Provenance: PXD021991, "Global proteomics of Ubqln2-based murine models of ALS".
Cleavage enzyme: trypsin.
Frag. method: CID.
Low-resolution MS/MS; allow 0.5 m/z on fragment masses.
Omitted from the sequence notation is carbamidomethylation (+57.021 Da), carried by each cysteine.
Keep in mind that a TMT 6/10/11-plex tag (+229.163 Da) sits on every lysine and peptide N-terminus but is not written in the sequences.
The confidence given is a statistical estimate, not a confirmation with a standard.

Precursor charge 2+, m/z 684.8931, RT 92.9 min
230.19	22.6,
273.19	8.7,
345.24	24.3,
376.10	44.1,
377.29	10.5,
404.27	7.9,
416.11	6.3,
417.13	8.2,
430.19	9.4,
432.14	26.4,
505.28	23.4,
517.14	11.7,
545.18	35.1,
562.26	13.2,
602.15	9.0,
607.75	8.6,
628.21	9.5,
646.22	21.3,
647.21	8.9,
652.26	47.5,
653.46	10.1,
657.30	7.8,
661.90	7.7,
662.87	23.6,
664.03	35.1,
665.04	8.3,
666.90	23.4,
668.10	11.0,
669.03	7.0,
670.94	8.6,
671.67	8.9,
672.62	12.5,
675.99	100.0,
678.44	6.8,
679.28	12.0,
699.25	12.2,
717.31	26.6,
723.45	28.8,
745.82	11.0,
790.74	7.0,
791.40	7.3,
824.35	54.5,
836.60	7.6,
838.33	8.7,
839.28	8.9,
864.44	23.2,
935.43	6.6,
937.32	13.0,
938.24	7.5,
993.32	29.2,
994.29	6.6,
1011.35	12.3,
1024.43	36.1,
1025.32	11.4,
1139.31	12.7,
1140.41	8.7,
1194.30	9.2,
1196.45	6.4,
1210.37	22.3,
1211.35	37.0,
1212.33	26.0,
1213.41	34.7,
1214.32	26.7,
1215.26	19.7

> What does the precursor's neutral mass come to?
It is 1367.772 Da, since (m/z − 1.00728) × 2 gives that value.

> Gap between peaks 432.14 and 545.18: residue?
The peaks are 113.04 apart, matching leucine or isoleucine (L/I) with residue mass 113.08.

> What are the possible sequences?
  DSLTAFEK | 99%

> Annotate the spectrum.
345.24 is b1, 376.10 is y1, 377.29 is y1 iso1, 404.27 is a2, 432.14 is b2, 505.28 is y2, 517.14 is a3, 545.18 is b3, 628.21 is b4-18, 646.22 is b4, 647.21 is b4 iso1, 652.26 is y3, 653.46 is y3 iso1, 675.99 is precursor-18^2+, 699.25 is b5-18, 717.31 is b5, 723.45 is y4, 824.35 is y5, 864.44 is b6, 937.32 is y6, 938.24 is y6 iso1, 993.32 is b7, 994.29 is b7 iso1, 1024.43 is y7, 1025.32 is y7 iso1

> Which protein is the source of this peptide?
Microtubule-associated protein 9 (Map9, Q3TRR0, Mus musculus), residues 554 to 561.

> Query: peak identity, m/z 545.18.
At m/z 545.18 the ion is b3, which denotes the first 3 residues (DSL), charge 1+.

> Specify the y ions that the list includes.
y1, y2, y3, y4, y5, y6 and y7.

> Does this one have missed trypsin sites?
No missed sites.